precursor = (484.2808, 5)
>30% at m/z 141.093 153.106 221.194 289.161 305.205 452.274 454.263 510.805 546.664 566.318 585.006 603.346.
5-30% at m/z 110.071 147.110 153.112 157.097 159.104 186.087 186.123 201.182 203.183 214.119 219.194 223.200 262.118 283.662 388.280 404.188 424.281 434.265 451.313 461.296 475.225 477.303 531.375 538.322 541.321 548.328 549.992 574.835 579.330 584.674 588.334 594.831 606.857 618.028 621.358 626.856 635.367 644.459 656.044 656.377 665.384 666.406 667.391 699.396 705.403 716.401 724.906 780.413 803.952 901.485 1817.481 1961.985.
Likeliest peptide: [iTRAQ8plex]-FNVDK[iTRAQ8plex]GQIK[iTRAQ8plex]ADGGR, probability 99%
Modifications: an iTRAQ 8-plex tag on the N-terminus, an iTRAQ 8-plex tag on K5 and an iTRAQ 8-plex tag on K9
Precursor mass error: -11.5 ppm
Explained intensity: 64%
Bonds covered: 11 of 13
Residues whose order the peaks leave open: G12-R14
Peak identities: 186.087 -> int GQ, 186.123 -> int NV-CO, 214.119 -> int NV, 289.161 -> y3+, 305.205 -> tag ion, 404.188 -> y4+, 424.281 -> a1+, 452.274 -> b1+, 454.263 -> y6++, 475.225 -> y5+, 510.805 -> y7++, 538.322 -> a2+, 546.664 -> y10+++, 548.328 -> int DK[iTRAQ8plex], 566.318 -> b2+, 574.835 -> y8++, 585.006 -> y11+++, 594.831 -> y9-NH3++, 603.346 -> y9++, 606.857 -> b5++, 618.028 -> y12+++, 626.856 -> b6-NH3++, 635.367 -> b6++, 656.044 -> y13+++, 656.377 -> y13+++ iso1, 665.384 -> b3+, 699.396 -> b7++, 780.413 -> b4+

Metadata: Sample origin: Phaeodactylum tricornutum. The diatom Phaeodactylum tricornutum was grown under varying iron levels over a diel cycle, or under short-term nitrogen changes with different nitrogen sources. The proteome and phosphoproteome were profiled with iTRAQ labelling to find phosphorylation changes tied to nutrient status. MS used: LTQ Orbitrap Velos.